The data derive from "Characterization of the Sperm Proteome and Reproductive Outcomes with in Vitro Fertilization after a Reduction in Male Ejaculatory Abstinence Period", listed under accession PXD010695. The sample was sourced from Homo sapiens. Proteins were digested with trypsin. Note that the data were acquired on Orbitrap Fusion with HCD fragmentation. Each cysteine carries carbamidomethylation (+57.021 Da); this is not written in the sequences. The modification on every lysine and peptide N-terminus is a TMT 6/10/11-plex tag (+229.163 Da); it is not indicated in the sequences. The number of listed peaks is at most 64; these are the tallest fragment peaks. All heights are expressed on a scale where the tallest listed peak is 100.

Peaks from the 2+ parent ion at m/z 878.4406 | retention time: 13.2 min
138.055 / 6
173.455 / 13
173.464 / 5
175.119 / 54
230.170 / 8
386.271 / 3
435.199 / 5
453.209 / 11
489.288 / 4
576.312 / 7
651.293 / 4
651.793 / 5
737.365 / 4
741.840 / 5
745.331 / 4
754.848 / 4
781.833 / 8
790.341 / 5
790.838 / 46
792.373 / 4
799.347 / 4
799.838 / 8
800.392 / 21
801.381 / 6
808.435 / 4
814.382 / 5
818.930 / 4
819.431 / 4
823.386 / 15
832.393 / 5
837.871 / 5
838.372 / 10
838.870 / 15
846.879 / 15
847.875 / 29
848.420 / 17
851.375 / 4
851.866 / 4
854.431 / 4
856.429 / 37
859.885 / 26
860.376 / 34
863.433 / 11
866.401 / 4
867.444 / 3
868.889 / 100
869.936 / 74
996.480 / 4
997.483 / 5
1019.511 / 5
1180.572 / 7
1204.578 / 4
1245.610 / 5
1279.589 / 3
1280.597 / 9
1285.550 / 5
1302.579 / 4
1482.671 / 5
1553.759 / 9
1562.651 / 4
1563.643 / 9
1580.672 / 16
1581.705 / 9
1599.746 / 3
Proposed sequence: ASTPEVQSEQSSVR and a sodium ion in place of a proton (+21.982 Da), position not fixed by the fragments
Est. probability: 35%
Precursor neutral mass: 1754.867 Da
Fragment assignments:
y1: 175.119
whole tag: 230.170
b3: 489.288
y5: 576.312
b5: 737.365
p-NH3++: 869.936
y9: 1019.511
b9: 1180.572
b12: 1482.671